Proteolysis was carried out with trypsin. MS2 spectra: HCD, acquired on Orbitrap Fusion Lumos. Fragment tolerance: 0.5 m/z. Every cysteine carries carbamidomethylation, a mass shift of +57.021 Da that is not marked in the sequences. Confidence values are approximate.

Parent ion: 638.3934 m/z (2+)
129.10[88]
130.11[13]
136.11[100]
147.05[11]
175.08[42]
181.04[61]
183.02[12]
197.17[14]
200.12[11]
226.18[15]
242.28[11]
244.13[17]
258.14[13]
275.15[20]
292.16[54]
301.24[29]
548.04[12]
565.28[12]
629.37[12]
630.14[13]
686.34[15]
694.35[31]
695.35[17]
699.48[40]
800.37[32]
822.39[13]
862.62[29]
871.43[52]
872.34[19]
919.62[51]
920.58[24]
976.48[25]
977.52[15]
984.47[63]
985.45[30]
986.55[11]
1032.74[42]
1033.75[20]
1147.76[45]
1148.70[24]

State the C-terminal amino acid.
Arginine (R)

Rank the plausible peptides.
KDLGYGLLLKR 0.99

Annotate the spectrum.
136.11: immonium Y
919.62: y8
1147.76: y10
175.08: y1
1032.74: y9
699.48: y6
862.62: y7
1148.70: y10 isotope
920.58: y8 isotope
1033.75: y9 isotope
244.13: b2
226.18: b2-H2O
629.37: parent-H2O++